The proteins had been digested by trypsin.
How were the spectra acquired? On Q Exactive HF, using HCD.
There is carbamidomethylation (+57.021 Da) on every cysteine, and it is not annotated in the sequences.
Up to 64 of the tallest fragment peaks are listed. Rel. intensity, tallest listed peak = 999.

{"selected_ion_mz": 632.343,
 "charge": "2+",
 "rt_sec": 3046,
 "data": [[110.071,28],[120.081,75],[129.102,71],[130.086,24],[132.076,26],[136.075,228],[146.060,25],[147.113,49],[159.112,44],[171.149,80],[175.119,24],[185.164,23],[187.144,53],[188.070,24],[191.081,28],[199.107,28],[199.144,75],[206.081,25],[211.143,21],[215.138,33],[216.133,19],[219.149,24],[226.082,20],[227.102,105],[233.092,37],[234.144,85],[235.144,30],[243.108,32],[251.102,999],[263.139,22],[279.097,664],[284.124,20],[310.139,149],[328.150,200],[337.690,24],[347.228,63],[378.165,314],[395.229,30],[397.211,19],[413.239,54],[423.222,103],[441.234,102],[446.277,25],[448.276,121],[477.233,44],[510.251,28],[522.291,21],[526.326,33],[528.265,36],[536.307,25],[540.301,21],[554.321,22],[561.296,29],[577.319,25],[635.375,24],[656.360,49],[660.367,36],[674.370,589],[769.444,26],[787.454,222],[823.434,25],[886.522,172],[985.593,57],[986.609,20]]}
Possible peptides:
1) DYVVLPETISK (high, 99%)
PTMs: none; Explained intensity: 83%; Cleavages seen: 9 of 10; Precursor neutral mass: 1262.671 Da; Residues the ladder does not order: D1-Y2
Identified fragments: y1 = 147.113, y2 = 234.144, y3 = 347.228, y4 = 448.276, y5 = 577.319, y6 = 674.370, y6++ = 337.690, y7 = 787.454, y8 = 886.522, y9 = 985.593, b2 = 279.097, b3 = 378.165, b4 = 477.233, y1-H2O = 129.102, y1-NH3 = 130.086, y2-H2O = 216.133, y6-H2O = 656.360, y7-H2O = 769.444, a2 = 251.102, int. VV-CO = 171.149, int. TI-CO = 187.144, int. PE-CO = 199.107, int. VV = 199.144, int. LP = 211.143, int. TI = 215.138, int. PE = 227.102, int. YV-CO = 235.144, int. YV = 263.139, int. PET-H2O = 310.139, int. PET = 328.150, int. LPET = 441.234, int. PETIS = 528.265, immonium Y = 136.075